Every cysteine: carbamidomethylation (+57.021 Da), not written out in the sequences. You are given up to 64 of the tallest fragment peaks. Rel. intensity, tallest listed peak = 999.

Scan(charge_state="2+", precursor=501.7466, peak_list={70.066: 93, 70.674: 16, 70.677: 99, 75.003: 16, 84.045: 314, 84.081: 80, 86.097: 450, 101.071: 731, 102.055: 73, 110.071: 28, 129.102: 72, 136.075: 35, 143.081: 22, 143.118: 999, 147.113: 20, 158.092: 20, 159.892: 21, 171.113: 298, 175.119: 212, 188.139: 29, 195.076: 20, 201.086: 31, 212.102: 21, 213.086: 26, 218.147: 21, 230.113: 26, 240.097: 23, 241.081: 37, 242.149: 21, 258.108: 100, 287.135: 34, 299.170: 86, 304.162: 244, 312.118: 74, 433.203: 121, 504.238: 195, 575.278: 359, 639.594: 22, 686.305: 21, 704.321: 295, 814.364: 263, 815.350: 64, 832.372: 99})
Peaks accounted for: y1 +R = 175.119, y2 +E = 304.162, y3 +E = 433.203, y4 +A = 504.238, y5 +A = 575.278, y6 +E = 704.321, y7 +Q = 832.372, b2 +GL = 171.113, b3 +Q = 299.170, y1-NH3 = 158.092, y2-NH3 = 287.135, y6-H2O = 686.305, y7-H2O = 814.364, y7-NH3 = 815.350, a2 = 143.118, internal AA = 143.081, internal EA = 201.086, internal QE-CO = 230.113, internal QE-H2O = 240.097, internal LQ = 242.149, internal QE = 258.108, imm(E-H2O) = 84.045, imm(L/I) = 86.097, imm(Q) = 101.071, imm(E) = 102.055
Possible sequences: {"GLQEAAEER": "almost certain"}
Mods: none | Chemical formula: C40H67N13O17 | Monoisotopic mass: 1001.4778 Da | Backbone bonds with an ion: 7 of 8 | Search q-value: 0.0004 | Protein's organism: Homo sapiens | Order taken from the database: G1-L2

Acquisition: Sample species: Homo sapiens. Label-free proteomics of cerebrospinal fluid from children with bacterial meningitis, viral meningitis and non-infected hospital controls. The aim is to find proteins that distinguish bacterial meningitis from the other groups as diagnostic biomarkers. Sample details: material: cerebrospinal fluid. Cleavage enzyme: trypsin. MS used: Q Exactive. Fragments with a clear isotope pattern were recalculated as singly charged ions.